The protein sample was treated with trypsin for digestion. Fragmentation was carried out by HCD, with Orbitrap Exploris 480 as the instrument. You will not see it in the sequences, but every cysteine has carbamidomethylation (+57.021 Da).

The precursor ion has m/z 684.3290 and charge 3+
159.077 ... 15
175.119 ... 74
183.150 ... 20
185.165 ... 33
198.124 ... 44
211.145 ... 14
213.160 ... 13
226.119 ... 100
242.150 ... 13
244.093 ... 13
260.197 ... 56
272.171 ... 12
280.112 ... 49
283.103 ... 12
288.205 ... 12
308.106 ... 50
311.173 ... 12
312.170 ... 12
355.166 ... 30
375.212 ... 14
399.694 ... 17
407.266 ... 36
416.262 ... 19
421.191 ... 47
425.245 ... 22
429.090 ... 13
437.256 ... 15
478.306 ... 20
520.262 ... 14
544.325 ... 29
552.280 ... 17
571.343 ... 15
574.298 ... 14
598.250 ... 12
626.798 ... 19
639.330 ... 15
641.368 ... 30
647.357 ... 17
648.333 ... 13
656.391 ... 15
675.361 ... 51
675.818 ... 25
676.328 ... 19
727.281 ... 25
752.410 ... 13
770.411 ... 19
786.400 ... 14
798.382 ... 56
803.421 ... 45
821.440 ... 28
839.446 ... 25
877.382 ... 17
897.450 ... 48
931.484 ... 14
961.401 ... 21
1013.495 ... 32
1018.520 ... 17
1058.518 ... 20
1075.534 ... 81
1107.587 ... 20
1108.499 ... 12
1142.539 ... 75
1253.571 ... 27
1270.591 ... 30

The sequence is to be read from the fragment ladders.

Precursor neutral mass is 2049.965 Da (m/z 684.3290, charge state 3+).

Take water plus a proton (19.018) as the start and read the y series from the C-terminus:
y1 175.119: +156.101 = R
y2 288.205: +113.086 = L/I
y3 416.262: +128.057 = Q
y4 544.325: +128.063 = Q
y5 675.361: +131.036 = M
y6 803.421: +128.060 = Q
y7 931.484: +128.063 = Q
y8 1018.520: +87.036 = S
y9 1075.534: +57.014 = G
MH+ exceeds the last y ion by 975.44, corresponding to a gap that this step does not resolve

For the b series, read from the N-terminus and start from a proton (1.007):
b2 308.106: +307.099 = a gap that could be C(+57.02) + F
b3 421.191: +113.085 = L/I
b4 520.262: +99.071 = V
b(n) 877.382: +357.120 = a gap that this step does not resolve

Between the cleavages of b 877.382 and y 1075.534, by the precursor mass: 99.06 = V

Together the steps give <307.099>LV<357.120>VGSQQMQQLR, with each open stretch written as its mass. L = Leu or Ile.

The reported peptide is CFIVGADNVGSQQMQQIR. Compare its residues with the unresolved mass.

Gap 307.099 -> C(cam)F (307.099)
Gap 357.120 -> GADN (357.128)
Its calculated mass is 2049.972 Da, and the precursor gives 2049.965.

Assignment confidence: confident, 99%
Assignments: 175.12 (y1); 244.09 (internal GAD); 280.11 (a2); 288.21 (y2); 308.11 (b2); 416.26 (y3); 421.19 (b3); 520.26 (b4); 544.33 (y4); 675.36 (y5); 786.40 (y6-NH3); 803.42 (y6); 877.38 (b8); 931.48 (y7); 1018.52 (y8); 1058.52 (y9-NH3); 1075.53 (y9)